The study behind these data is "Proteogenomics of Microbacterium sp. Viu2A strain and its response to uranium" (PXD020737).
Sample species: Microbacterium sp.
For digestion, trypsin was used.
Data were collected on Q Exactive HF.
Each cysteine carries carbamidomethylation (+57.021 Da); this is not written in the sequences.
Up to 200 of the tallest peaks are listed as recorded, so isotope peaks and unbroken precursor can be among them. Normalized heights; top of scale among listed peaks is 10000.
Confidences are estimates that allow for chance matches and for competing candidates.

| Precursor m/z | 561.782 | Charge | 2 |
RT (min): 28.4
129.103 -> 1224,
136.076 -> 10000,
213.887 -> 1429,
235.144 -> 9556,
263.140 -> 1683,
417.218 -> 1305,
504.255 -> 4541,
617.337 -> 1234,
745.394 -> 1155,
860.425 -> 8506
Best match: YVDQLSGGQR (confident)
Cleavages seen: 5 of 9; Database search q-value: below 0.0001; Neutral mass: 1121.549 Da
Peak annotations:
- y4, 417.218
- y5, 504.255
- y6, 617.337
- y7, 745.394
- y8, 860.425
- b2, 263.140
- a2, 235.144
- imm(Y), 136.076